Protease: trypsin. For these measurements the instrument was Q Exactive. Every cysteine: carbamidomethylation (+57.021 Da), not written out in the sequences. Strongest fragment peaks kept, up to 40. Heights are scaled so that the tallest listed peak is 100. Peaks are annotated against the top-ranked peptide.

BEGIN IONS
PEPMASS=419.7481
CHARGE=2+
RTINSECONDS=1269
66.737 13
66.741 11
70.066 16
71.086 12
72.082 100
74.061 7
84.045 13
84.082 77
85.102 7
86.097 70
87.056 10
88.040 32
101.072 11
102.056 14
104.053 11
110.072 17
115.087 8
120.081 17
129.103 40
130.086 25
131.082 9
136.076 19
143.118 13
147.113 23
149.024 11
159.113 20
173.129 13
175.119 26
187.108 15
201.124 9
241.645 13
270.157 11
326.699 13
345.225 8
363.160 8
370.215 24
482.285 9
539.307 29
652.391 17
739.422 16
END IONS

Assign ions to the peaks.
72.082 -> immonium V | 86.097 -> immonium L/I | 539.307 -> y5 | 175.119 -> y1 | 370.215 -> y7^2+ | 159.113 -> a2 | 110.072 -> immonium H | 652.391 -> y6 | 739.422 -> y7 | 187.108 -> b2 | 241.645 -> y4^2+ | 326.699 -> y6^2+ | 173.129 -> internal-SL-CO | 270.157 -> y5^2+ | 201.124 -> internal-SL | 482.285 -> y4 | 345.225 -> y3

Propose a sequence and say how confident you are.
VSLGHGLR (confidence 0.99)

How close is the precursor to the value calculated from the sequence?
The computed m/z is 419.7483; the error is therefore -0.5 ppm.

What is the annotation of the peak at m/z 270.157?
The m/z 270.157 peak is y5^2+, meaning the last 5 residues (GHGLR), charge 2+.